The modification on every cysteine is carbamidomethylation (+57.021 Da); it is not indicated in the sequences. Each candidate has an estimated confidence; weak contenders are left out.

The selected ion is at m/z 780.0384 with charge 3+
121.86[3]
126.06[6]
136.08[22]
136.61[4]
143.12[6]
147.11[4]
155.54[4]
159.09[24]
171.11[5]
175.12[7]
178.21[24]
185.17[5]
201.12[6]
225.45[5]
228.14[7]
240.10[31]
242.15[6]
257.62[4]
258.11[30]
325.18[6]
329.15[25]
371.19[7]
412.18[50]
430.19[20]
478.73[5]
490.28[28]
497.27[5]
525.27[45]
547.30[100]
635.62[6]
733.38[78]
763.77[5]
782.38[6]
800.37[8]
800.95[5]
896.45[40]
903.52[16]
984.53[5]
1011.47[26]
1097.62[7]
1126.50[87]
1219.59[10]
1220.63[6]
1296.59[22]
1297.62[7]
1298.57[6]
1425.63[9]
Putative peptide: (ac)-TNATIQEIEGIDDYWGPAFR, probability 0.99
Mods: acetylation on the N-terminus
Calculated mass: 2337.0913 Da
Share of listed intensity explained: 80%
Measured neutral mass: 2337.093 Da
Order not fixed by the main ion series: T1-N2, I5-E7, G10-I11, P17-F19
Marked peaks: 136.08 Imm-Y | 143.12 GI-CO internal | 159.09 Imm-W | 171.11 GI internal | 175.12 y1 | 240.10 b2-H2O | 242.15 IQ internal | 258.11 b2 | 329.15 b3 | 371.19 IQE internal | 412.18 b4-H2O | 430.19 b4 | 490.28 y4 | 525.27 b5-H2O | 547.30 y5 | 733.38 y6 | 800.37 b7 | 896.45 y7 | 1011.47 y8 | 1126.50 y9 | 1296.59 y11 | 1425.63 y12

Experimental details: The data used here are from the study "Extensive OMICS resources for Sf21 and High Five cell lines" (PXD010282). Organisms in this study: Spodoptera frugiperda and Trichoplusia ni. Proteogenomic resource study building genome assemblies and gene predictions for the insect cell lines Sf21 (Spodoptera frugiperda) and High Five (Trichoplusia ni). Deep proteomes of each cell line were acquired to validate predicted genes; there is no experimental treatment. Conditions of this sample: strain: High Five; material: cells; extract: tryptic peptides, high pH reversed-phase prefractionated; method: MaxQuant Andromeda peak list, HCD FTMS. The proteins underwent trypsin digestion. Where isotope peaks gave a fragment's charge, it was converted to its singly charged m/z.